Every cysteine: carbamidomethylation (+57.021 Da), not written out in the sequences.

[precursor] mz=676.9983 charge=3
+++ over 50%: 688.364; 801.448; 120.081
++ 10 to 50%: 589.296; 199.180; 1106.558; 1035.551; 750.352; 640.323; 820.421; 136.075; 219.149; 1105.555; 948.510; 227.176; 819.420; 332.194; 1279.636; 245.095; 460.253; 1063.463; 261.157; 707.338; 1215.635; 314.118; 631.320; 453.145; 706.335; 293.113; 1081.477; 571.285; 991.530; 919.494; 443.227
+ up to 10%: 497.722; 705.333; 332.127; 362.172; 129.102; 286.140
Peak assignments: 688.364 y7; 801.448 y8; 120.081 imm. F; 589.296 y6; 199.180 a2; 1035.551 y10; 750.352 b6; 640.323 y12++; 136.075 imm. Y; 948.510 y9; 227.176 b2; 332.194 y4; 1279.636 y12; 245.095 internal PM(ox); 460.253 y5; 1063.463 b9-H2O; 261.157 y3; 1215.635 y12-CH4SO; 314.118 internal PM(ox)S-H2O; 631.320 y12-H2O++; 453.145 internal YEC; 293.113 internal YE; 1081.477 b9; 571.285 y6-H2O; 443.227 y5-NH3; 332.127 internal PM(ox)S; 129.102 y1-H2O
Possible identities: {"LLYECAPM(ox)SFIVEQAGGK": "99%"}
Mods: oxidation on M8 | Molecular formula: C90H141N21O28S2 | Theoretical neutral mass: 2027.9696 Da | Matched intensity: 76% | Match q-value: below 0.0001 | Order not shown by the fragments: Y3-A6, P7-M8, G16-K18

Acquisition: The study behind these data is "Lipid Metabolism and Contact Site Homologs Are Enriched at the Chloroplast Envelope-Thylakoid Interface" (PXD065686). The sample was obtained from Lathyrus oleraceus. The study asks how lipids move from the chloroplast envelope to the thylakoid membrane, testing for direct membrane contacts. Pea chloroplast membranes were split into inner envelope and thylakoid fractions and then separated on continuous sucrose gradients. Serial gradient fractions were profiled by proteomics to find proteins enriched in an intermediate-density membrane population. Sample conditions: material: chloroplast membrane fraction; extract: sucrose gradient membrane fraction, in-gel tryptic digest. Proteins were subjected to digestion with trypsin. Recorded on Orbitrap Eclipse.